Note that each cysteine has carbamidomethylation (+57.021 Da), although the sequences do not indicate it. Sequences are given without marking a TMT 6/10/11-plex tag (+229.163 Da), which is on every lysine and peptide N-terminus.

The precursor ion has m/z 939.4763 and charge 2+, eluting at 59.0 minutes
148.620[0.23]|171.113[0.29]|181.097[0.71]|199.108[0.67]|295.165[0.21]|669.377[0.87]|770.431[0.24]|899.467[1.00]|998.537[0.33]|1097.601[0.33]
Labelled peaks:
295.165	y2
669.377	b4
770.431	b5
899.467	b6
998.537	b7
1097.601	b8
171.113	internal PT-28
181.097	internal PT-18
199.108	internal PT
Peptide matches:
  LNPDTEVVCGAPTIY (fairly confident)
Chemical formula: C80[13C]4H133N18[15N]O27S; Theoretical neutral mass: 1876.9444 Da; Precursor mass error: -3.4 ppm; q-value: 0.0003; Organism: Danio rerio; Residues the ladder does not order: L1-D4, C9-T13, I14-Y15

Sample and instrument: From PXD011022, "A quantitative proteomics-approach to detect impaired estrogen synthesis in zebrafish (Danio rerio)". The sample was sourced from Danio rerio. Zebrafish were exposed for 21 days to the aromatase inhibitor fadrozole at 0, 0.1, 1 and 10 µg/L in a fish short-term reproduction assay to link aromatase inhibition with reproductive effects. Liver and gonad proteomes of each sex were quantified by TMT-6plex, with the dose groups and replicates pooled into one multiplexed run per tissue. Sample conditions: material: liver; time: 21 days exposure. For digestion, trypsin was used. Analysis was carried out on Q Exactive.